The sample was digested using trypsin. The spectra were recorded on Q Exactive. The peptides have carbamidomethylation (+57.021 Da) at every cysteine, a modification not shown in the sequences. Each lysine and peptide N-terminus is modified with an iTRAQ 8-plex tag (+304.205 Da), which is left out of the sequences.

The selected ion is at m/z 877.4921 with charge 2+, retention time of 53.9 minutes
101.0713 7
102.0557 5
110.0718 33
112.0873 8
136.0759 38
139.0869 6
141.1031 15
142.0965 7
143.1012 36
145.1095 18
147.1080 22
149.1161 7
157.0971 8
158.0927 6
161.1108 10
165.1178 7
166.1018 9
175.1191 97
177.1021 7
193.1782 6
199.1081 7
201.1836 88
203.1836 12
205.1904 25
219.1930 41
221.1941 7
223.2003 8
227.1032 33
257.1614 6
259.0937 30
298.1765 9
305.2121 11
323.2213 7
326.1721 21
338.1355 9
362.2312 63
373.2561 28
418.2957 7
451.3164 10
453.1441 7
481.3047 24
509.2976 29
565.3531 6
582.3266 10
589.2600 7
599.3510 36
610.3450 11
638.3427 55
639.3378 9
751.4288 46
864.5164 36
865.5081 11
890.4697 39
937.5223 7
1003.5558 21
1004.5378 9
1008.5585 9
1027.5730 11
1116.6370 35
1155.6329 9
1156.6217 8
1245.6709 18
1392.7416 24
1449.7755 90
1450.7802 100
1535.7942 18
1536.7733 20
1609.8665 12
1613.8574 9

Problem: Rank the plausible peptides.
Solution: GFELLYQPEVVR (secure, 99%)

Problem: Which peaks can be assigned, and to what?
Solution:
175.1191,y1
373.2561,y3
599.3510,y5
890.4697,y7
1003.5558,y8
1116.6370,y9
1245.6709,y10
1392.7416,y11
362.2312,b1
509.2976,b2
638.3427,b3
751.4288,b4
864.5164,b5
1027.5730,b6
1155.6329,b7
158.0927,y1-17
257.1614,y2-17
582.3266,y5-17
481.3047,a2
610.3450,a3
199.1081,int. PE-28
227.1032,int. PE
326.1721,int. PEV
101.0713,imm(Q)
102.0557,imm(E)
112.0873,imm(R-17)
136.0759,imm(Y)
305.2121,whole tag